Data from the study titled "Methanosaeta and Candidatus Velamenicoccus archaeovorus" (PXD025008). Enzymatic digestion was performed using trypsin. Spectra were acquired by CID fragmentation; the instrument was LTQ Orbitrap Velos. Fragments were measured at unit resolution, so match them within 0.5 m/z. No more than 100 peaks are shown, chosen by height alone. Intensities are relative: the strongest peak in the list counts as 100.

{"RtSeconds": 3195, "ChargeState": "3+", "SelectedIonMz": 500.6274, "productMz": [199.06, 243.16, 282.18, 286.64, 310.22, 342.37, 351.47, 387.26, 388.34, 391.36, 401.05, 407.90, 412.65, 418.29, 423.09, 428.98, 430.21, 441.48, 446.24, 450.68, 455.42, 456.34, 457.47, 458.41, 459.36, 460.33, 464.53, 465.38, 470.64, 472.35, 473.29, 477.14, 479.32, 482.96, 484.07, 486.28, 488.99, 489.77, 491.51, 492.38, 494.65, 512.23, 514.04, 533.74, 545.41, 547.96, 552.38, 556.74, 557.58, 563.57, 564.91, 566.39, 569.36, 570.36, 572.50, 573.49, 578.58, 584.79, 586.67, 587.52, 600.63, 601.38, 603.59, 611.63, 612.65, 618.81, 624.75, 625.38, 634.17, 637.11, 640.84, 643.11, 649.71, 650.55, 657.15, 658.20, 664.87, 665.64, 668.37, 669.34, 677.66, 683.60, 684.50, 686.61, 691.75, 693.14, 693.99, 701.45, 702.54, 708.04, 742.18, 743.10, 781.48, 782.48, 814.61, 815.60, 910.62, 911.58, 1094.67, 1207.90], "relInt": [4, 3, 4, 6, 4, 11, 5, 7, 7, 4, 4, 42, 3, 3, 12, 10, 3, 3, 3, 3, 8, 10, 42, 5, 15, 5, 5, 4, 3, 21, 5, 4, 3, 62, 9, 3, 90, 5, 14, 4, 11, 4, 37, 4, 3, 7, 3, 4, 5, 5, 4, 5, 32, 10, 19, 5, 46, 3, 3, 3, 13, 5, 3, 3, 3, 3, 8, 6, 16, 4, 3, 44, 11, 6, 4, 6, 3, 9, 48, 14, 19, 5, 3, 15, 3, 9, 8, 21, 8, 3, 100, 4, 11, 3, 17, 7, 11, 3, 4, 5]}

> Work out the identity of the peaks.
y6-H2O++ at 342.37, y6++ at 351.47, y3 at 388.34, y7++ at 407.90, y11+++ at 428.98, y8++ at 457.47, y4 at 459.36, y4 iso1 at 460.33, precursor-H2O+++ at 494.65, y9++ at 514.04, b5-H2O at 569.36, b5-H2O iso1 at 570.36, y5 at 572.50, y5 iso1 at 573.49, y10++ at 578.58, y11-H2O++ at 634.17, y11++ at 643.11, b6-H2O or b12-H2O++ at 668.37, b12++ or y12-H2O++ at 677.66, y12++ at 686.61, y6 at 701.45, y6 iso1 at 702.54, b7-H2O at 781.48, y7 at 814.61, y7 iso1 at 815.60, b10-H2O at 1094.67

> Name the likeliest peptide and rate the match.
QSEELVIELALKK
Confidence in the match: near certain
Competing matches: none in contention

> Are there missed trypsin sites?
The enzyme failed to cut after K12, giving a count of 1.

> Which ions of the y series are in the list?
y3, y4, y5, y6, y7, y8, y9, y10, y11 and y12.